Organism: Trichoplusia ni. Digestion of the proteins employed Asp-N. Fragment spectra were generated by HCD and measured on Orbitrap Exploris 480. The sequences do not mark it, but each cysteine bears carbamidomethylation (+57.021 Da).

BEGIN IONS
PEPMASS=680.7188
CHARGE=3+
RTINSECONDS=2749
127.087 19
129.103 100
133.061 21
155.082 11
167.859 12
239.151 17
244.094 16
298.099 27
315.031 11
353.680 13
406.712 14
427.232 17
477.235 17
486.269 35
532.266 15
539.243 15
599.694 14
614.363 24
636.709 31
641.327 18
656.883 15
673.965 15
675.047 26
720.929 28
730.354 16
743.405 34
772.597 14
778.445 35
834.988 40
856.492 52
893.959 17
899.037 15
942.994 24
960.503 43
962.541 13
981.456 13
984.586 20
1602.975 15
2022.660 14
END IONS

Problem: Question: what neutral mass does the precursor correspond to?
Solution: 2039.135 Da = 3 × (m/z − 1.00728).

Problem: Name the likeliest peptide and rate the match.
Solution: DQKLDKTNIKIEKPDRV
Estimated confidence: 0.99

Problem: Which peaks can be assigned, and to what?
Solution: 486.27 is y4+, 614.36 is y5+, 743.41 is y6+, 856.49 is y7+, 984.59 is y8+, 656.88 is y11++, 720.93 is y12++, 778.45 is y13++, 834.99 is y14++, 899.04 is y15++, 599.69 is y15+++, 244.09 is b2+, 406.71 is b7-NH3++, 675.05 is precursor-NH3+++